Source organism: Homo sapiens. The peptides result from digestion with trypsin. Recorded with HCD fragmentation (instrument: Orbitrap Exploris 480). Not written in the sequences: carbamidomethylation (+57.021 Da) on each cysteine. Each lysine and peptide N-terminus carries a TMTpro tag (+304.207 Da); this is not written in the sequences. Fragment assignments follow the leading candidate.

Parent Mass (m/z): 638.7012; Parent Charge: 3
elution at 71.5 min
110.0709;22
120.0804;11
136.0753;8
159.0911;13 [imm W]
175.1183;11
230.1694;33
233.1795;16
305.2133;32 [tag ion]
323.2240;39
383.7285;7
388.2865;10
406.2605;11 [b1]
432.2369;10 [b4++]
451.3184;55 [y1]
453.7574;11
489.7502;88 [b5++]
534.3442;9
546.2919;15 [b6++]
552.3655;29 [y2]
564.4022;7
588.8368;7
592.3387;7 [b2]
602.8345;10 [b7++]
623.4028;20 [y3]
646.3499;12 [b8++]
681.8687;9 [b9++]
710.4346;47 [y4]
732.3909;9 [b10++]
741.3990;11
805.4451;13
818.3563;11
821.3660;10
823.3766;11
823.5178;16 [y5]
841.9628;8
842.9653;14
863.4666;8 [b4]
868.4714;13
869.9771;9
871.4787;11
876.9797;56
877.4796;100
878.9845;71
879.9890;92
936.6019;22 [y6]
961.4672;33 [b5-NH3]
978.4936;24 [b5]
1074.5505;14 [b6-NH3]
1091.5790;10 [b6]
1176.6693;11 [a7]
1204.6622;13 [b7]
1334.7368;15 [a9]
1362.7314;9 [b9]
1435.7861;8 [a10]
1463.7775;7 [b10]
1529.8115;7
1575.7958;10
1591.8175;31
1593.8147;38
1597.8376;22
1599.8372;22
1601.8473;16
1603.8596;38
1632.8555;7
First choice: TWRN[Deamidated]DLISATK, probability 0.99
Mods: deamidation on N4
Elemental formula: C73[13C]14H142N18[15N]4O25
Error: -2.6 ppm
Share of listed intensity explained: 41%
Bonds covered: 9 of 10
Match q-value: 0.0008
Protein match: Inter-alpha-trypsin inhibitor heavy chain H2 (ITIH2, P19823)
Protein's organism: Homo sapiens
Precursor neutral mass: 1913.082 Da
Residues whose order the peaks leave open: R3-N4